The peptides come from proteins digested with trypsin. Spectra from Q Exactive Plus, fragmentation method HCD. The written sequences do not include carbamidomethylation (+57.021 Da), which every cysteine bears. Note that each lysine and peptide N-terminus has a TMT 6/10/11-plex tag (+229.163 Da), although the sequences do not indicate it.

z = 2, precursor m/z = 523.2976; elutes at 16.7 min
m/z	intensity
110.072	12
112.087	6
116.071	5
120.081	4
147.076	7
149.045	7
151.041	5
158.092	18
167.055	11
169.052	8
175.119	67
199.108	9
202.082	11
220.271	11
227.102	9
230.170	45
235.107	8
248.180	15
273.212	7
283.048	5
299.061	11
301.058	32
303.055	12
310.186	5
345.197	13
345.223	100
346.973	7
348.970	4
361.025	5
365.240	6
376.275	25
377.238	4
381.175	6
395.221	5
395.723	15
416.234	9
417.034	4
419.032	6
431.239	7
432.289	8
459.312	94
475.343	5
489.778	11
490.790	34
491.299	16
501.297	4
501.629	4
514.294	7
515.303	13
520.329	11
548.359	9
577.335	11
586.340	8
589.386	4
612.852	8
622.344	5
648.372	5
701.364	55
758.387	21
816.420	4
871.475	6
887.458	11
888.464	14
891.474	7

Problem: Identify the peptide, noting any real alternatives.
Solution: DAVAN[Deamidated]GIR (prob. 0.99)

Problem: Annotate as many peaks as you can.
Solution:
345.223,y3
175.119,y1
701.364,b5
230.170,intact tag
758.387,b6
158.092,y1-17
515.303,b3
345.197,b1
416.234,b2
586.340,b4
514.294,prec-18^2
112.087,R-17 immonium
871.475,b7

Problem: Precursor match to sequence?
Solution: Using the theoretical m/z of 523.2956, one obtains an error of +3.8 ppm.

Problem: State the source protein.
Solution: Class II fructose-bisphosphate aldolase family protein (DQK91_18125, A0A6P1ZG87), residues 221 to 228.

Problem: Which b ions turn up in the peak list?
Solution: b1, b2, b3, b4, b5, b6 and b7.

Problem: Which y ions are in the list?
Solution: y1 and y3.